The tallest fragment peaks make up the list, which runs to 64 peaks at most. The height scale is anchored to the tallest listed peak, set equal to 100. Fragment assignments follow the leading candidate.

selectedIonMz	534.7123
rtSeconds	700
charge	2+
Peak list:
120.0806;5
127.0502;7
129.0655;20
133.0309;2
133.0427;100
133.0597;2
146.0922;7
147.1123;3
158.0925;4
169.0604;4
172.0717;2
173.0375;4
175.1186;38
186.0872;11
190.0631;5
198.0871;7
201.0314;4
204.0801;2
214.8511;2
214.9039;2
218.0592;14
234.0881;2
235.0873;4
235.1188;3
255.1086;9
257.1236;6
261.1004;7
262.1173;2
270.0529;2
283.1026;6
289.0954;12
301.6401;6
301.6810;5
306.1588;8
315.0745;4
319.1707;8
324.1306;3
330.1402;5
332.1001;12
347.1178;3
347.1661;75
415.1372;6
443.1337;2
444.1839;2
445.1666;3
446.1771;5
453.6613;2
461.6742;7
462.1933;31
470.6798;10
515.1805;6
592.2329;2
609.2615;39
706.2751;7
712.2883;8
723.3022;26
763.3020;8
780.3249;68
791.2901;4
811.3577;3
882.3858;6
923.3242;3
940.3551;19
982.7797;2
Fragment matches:
mz,ion
120.08,imm. F
129.07,b2
133.04,imm. C(cam)
158.09,y1-NH3
172.07,internal-GN
175.12,y1
190.06,internal-C[+57.0215]G-CO
218.06,internal-C[+57.0215]G
261.10,a3
262.12,internal-NF
289.10,b3
330.14,y3-NH3
332.10,internal-C[+57.0215]GN
347.17,y3
443.13,b5-NH3
444.18,y4-H2O
445.17,y4-NH3
461.67,y8-H2O++
462.19,y4
470.68,y8++
592.23,y5-NH3
609.26,y5
706.28,y6-NH3
723.30,y6
763.30,y7-NH3
780.32,y7
923.32,y8-NH3
940.36,y8
Likeliest peptide: GAC[+57.0215]GNFDGDR (confidence 0.99)
PTMs: carbamidomethylation on C3
Molecular formula: C41H61N15O17S
Precursor error: +0.9 ppm
Bond coverage: 7 of 9
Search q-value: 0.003
Species: Mus musculus
Termini: one end was not made by the enzyme
Order not fixed by the main ion series: G1-A2, G8-D9

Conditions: Source species: Mus musculus. The study compares the proteome of small extracellular vesicles isolated from orthotopic prostate tumours in nude mice with those from normal prostate tissue, to find metabolic changes linked to prostate cancer. Tumours came from implanted luciferase-labelled prostate cancer cells, and tissues were harvested after four weeks. Recorded for this sample: material: prostate tissue small extracellular vesicles; extract: ultracentrifugation with iodixanol density cushion. Protein cleavage by trypsin. Acquisition: HCD on Q Exactive HF.